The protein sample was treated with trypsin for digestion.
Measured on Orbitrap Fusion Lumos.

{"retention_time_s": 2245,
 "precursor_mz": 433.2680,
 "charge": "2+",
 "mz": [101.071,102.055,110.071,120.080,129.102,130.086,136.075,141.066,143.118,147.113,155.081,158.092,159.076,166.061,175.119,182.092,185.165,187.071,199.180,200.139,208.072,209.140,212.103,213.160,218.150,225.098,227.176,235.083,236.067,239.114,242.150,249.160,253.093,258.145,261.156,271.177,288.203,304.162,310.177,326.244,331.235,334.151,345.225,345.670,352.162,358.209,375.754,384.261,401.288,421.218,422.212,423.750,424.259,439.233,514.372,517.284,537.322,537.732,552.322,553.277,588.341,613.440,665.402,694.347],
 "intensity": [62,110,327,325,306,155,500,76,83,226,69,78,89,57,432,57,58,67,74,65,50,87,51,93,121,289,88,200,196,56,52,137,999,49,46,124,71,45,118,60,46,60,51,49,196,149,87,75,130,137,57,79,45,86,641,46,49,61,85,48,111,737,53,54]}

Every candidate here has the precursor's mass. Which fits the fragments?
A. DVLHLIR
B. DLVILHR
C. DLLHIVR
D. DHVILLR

Candidate D: DHVILLR.

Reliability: 0.99
Interpreted peaks: Imm-H (110.071), y1-NH3 (158.092), y1 (175.119), internal VI-CO (185.165), internal IL-CO (199.180), internal VI (213.160), a2 (225.098), internal IL (227.176), b2-H2O (235.083), b2 (253.093), y2-NH3 (271.177), y2 (288.203), internal VIL (326.244), b3-H2O (334.151), b3 (352.162), y6²⁺ (375.754), y3-NH3 (384.261), y3 (401.288), prec-H2O²⁺ (424.259), y4 (514.372), y5 (613.440)